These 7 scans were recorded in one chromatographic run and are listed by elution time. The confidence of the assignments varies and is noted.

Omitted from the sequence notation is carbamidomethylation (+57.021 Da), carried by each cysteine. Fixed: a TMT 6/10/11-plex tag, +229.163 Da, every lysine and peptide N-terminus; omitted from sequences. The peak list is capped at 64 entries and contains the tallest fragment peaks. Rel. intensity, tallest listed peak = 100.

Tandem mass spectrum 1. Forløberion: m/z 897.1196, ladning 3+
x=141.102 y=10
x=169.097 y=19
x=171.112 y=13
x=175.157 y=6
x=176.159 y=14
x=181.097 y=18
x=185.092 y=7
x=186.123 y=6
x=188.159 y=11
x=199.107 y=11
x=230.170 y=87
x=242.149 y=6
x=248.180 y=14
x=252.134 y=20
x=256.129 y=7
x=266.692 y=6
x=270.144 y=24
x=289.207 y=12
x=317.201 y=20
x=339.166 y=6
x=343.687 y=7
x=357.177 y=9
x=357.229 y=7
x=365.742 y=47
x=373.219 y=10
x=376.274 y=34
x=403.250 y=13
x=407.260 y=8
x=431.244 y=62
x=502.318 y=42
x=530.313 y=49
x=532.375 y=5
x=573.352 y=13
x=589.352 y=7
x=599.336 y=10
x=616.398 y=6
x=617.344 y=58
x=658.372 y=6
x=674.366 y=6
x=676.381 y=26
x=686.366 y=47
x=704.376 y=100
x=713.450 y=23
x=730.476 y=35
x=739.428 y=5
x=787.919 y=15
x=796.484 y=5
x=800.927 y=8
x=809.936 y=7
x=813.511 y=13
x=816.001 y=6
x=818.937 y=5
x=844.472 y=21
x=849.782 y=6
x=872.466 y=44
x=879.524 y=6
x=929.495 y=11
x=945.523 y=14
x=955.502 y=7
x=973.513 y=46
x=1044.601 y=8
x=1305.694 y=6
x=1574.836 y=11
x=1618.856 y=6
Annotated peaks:
376.27	y1
532.38	y2
266.69	y2(2+)
730.48	y4
365.74	y4(2+)
317.20	b1
431.24	b2
530.31	b3
617.34	b4
704.38	b5
872.47	b7
973.51	b8
616.40	y3-NH3
713.45	y4-NH3
357.23	y4-NH3(2+)
813.51	y5-H3PO4
407.26	y5-H3PO4(2+)
1618.86	y14-H3PO4
809.94	y14-H3PO4(2+)
599.34	b4-H2O
686.37	b5-H2O
955.50	b8-H2O
289.21	a1
403.25	a2
502.32	a3
589.35	a4
676.38	a5
844.47	a7
945.52	a8
141.10	PA-CO internal
169.10	PA internal
171.11	TP-CO internal
181.10	TP-H2O internal
185.09	SP internal
199.11	TP internal
252.13	PAT-H2O internal
256.13	SPA internal
270.14	PAT internal
357.18	SPAT internal
230.17	intact tag
Proposed peptides:
* SNVSSPATPTASSSSSTT[+79.9663]PTRK 95%
Calculated monoisotopic mass: 2688.3373 Da; Cleavages seen: 10 of 21; Taxon: Homo sapiens

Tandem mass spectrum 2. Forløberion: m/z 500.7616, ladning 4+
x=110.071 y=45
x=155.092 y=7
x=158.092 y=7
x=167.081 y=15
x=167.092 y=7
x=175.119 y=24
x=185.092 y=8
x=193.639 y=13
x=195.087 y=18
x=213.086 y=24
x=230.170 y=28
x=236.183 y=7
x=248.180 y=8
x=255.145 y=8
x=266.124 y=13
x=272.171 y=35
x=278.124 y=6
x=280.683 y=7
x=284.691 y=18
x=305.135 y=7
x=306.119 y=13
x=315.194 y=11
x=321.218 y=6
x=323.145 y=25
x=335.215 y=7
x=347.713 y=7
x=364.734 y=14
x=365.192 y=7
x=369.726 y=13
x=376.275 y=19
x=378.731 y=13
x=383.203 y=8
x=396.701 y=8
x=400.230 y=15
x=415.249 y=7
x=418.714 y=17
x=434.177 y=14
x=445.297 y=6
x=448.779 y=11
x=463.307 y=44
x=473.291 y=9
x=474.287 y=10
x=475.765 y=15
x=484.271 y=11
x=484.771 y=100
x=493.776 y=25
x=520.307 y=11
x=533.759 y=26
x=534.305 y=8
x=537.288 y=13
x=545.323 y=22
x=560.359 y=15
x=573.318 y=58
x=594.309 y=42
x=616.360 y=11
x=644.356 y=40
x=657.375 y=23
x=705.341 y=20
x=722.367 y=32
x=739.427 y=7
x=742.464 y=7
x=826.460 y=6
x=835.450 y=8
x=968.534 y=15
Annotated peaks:
175.12	y1
272.17	y2
400.23	y3
537.29	y4
594.31	y5
722.37	y6
835.45	y7
193.64	b1(2+)
533.76	b7(2+)
158.09	y1-NH3
255.15	y2-NH3
383.20	y3-NH3
705.34	y6-NH3
284.69	b3-H3PO4(2+)
335.22	b4-H3PO4(2+)
378.73	b5-H3PO4(2+)
418.71	b5-H2O(2+)
968.53	b7-H3PO4
484.77	b7-H3PO4(2+)
534.31	b8-H3PO4(2+)
167.08	SP-H2O internal
167.09	GH-CO internal
185.09	SP internal
195.09	GH internal
213.09	PD internal
266.12	HQ internal
323.15	QGH internal
110.07	immonium H
230.17	intact tag
Proposed peptides:
* RLS[+79.9663]TSPDVIQGHQPR 85%
* RLST[+79.9663]SPDVIQGHQPR 10%
The site of the modification is ambiguous.
Calculated monoisotopic mass: 1999.0203 Da; Cleavages seen: 9 of 14; Taxon: Homo sapiens

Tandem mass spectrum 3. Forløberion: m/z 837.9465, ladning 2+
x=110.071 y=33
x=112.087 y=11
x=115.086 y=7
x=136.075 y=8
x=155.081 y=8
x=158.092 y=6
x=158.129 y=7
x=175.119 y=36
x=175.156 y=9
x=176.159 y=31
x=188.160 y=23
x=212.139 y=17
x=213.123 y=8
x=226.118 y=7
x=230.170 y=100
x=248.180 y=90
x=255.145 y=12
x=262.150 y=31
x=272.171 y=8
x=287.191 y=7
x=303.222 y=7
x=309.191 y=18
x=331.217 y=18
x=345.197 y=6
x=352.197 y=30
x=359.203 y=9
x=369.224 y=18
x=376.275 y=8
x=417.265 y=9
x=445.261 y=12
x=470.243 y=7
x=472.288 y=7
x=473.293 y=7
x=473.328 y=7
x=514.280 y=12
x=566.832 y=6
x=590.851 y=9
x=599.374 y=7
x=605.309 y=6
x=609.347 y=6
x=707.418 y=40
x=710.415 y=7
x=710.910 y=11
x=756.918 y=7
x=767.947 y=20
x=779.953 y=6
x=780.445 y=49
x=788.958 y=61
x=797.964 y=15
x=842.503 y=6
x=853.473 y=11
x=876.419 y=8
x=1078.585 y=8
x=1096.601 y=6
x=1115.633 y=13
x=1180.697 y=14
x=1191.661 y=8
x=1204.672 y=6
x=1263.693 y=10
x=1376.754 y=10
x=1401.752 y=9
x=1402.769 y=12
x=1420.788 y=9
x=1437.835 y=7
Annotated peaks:
175.12	y1
272.17	y2
369.22	y3
707.42	y7
331.22	b1
445.26	b2
158.09	y1-NH3
255.15	y2-NH3
352.20	y3-NH3
566.83	y11-H3PO4(2+)
514.28	b3-H3PO4
303.22	a1
417.27	a2
788.96	precursor-H3PO4(2+)
226.12	PGA internal
112.09	immonium R-NH3
230.17	intact tag
Proposed peptides:
* TNS[+79.9663]LSRPGALPPR 70%
* TNSLS[+79.9663]RPGALPPR 25%
The site of the modification is ambiguous.
Taxon: Homo sapiens

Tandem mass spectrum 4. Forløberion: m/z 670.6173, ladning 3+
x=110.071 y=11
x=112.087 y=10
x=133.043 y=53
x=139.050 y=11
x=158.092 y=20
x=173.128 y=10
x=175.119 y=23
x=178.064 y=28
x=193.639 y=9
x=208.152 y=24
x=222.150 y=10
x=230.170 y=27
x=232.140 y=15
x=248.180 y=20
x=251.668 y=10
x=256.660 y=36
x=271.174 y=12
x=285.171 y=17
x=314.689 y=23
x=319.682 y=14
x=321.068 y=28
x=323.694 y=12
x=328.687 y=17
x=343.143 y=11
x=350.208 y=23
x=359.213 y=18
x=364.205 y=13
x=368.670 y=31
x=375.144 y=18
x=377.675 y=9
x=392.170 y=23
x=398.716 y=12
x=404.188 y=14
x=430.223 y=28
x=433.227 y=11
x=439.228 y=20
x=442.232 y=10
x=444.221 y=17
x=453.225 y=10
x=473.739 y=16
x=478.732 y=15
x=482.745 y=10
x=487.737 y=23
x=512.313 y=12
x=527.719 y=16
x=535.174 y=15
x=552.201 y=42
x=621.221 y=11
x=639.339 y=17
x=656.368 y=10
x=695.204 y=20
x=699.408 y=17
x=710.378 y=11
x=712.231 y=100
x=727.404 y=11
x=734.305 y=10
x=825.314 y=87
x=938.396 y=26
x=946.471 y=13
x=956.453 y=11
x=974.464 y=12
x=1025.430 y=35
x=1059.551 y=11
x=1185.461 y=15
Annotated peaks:
175.12	y1
232.14	y2
392.17	y3
552.20	y4
712.23	y5
825.31	y6
938.40	y7
1025.43	y8
1185.46	y9
193.64	b1(2+)
222.15	b2(2+)
377.68	b5(2+)
158.09	y1-NH3
375.14	y3-NH3
535.17	y4-NH3
695.20	y5-NH3
512.31	b3-H3PO4
256.66	b3-H3PO4(2+)
285.17	b4-H3PO4(2+)
656.37	b5-H3PO4
328.69	b5-H3PO4(2+)
368.67	b5-H2O(2+)
727.40	b6-H3PO4
364.21	b6-H3PO4(2+)
404.19	b6-H2O(2+)
444.22	b7-H3PO4(2+)
974.46	b8-H3PO4
487.74	b8-H3PO4(2+)
527.72	b8-H2O(2+)
321.07	CC internal
112.09	immonium R-NH3
133.04	immonium C(cam)
230.17	intact tag
Proposed peptides:
* RGS[+79.9663]GSACSLLCCCGR 98%
Calculated monoisotopic mass: 2008.8304 Da; Cleavages seen: 12 of 14; Taxon: Homo sapiens

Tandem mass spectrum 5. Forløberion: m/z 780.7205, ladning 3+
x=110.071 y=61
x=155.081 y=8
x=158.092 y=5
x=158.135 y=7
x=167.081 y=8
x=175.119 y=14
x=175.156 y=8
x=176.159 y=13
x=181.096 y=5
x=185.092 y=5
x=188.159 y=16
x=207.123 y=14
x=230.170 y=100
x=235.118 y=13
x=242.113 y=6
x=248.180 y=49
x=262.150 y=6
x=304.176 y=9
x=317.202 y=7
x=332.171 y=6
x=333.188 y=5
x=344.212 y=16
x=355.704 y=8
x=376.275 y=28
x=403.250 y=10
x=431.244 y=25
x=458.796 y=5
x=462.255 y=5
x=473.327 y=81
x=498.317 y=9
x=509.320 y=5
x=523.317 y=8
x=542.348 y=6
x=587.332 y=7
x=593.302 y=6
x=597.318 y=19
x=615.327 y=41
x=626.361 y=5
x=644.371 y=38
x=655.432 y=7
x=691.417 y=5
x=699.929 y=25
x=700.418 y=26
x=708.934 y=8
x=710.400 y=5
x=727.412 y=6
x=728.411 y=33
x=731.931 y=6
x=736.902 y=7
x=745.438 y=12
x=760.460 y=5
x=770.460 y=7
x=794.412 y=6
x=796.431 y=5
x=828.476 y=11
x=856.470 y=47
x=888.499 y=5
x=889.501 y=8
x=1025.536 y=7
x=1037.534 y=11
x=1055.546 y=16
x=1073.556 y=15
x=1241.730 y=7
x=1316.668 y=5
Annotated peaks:
175.12	y1
262.15	y2
333.19	y3
644.37	y6
344.21	b1
431.24	b2
615.33	b4
728.41	b5
856.47	b6
158.09	y1-NH3
626.36	y6-H2O
727.41	y7-H3PO4
1055.55	y11-H3PO4
597.32	b4-H2O
710.40	b5-H2O
403.25	a2
587.33	a4
700.42	a5
828.48	a6
242.11	PGS internal
332.17	PPH internal
110.07	immonium H
230.17	intact tag
Proposed peptides:
* NSPSLQPPHPGSST[+79.9663]PTLASR 85%
* NSPSLQPPHPGSS[+79.9663]TPTLASR 5%
The site of the modification is ambiguous.
Calculated monoisotopic mass: 2339.1474 Da; Cleavages seen: 9 of 19; Taxon: Homo sapiens

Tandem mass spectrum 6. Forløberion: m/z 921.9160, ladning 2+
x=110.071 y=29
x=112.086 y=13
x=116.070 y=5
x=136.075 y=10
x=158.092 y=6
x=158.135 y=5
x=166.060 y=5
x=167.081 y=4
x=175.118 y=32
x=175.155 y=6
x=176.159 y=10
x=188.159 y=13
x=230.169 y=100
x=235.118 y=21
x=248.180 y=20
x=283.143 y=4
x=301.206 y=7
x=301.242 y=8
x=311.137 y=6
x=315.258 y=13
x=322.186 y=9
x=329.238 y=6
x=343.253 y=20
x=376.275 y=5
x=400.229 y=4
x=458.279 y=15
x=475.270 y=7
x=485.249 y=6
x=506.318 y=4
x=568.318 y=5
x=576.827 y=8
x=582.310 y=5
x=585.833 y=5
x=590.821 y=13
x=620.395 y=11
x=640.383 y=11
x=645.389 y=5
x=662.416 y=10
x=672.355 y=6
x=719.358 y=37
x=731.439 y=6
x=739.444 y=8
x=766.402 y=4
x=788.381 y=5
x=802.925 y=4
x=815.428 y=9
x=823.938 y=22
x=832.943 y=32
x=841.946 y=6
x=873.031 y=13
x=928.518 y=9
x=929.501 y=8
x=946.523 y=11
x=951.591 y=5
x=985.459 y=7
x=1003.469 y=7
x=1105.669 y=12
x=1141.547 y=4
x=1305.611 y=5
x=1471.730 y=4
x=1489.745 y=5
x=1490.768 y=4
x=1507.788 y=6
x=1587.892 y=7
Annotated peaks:
175.12	y1
322.19	y2
485.25	y3
719.36	y5
343.25	b1
506.32	b2
662.42	b3
158.09	y1-NH3
788.38	y6-H3PO4
645.39	b3-NH3
731.44	b4-H3PO4
315.26	a1
110.07	immonium H
112.09	immonium R-NH3
136.08	immonium Y
230.17	intact tag
Proposed peptides:
* IYRS[+79.9663]QS[+79.9663]PHYFR 99%
Calculated monoisotopic mass: 1841.8218 Da; Cleavages seen: 7 of 10; Taxon: Homo sapiens

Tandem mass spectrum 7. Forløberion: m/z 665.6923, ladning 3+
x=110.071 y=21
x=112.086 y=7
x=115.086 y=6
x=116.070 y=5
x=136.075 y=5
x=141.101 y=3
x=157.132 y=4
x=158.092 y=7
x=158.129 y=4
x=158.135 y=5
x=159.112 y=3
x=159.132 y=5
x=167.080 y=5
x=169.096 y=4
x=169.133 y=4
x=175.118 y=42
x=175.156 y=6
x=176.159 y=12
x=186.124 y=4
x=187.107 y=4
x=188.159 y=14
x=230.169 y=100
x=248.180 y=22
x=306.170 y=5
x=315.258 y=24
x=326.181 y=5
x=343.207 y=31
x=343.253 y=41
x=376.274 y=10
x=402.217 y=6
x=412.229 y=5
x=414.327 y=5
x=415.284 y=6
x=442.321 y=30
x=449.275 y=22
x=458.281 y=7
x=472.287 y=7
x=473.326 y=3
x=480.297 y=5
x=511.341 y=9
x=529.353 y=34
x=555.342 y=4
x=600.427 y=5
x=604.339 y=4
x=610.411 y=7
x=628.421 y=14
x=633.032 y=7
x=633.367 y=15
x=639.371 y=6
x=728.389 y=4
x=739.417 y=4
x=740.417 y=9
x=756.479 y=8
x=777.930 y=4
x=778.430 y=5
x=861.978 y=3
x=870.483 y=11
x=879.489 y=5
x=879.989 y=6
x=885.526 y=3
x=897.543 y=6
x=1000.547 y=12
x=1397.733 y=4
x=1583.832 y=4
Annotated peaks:
175.12	y1
343.21	y3
343.25	b1
442.32	b2
529.35	b3
628.42	b4
756.48	b5
885.53	b6
1000.55	b7
158.09	y1-NH3
326.18	y3-NH3
412.23	y4-H3PO4
897.54	y7-H3PO4
449.28	y7-H3PO4(2+)
728.39	y12-H3PO4(2+)
511.34	b3-H2O
610.41	b4-H2O
315.26	a1
414.33	a2
600.43	a4
633.03	precursor-H3PO4(3+)
141.10	PA-CO internal
159.11	VS-CO internal
169.10	PA internal
187.11	VS internal
415.28	GK internal
112.09	immonium R-NH3
230.17	intact tag
633.37	precursor-H3PO4(3+) M+1
Proposed peptides:
* LVSVQEDAGKS[+79.9663]PAR 99%
Calculated monoisotopic mass: 1994.0604 Da; Cleavages seen: 9 of 13; Taxon: Homo sapiens

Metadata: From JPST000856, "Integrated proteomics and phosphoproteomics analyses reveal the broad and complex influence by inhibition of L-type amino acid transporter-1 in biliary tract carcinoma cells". The sample was sourced from Homo sapiens. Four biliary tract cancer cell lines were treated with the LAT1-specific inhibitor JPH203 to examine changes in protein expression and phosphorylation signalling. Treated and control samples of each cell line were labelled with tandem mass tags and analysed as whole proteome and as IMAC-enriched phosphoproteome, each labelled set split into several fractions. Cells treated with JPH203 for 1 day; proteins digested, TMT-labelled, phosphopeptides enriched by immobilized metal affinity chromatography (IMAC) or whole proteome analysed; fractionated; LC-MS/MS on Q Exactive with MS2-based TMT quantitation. Experimental condition: strain: KKU-100; material: biliary tract cancer cells; extract: IMAC phosphopeptide enrichment. Proteolytic enzyme: trypsin. Tandem mass spectra were obtained on Q Exactive.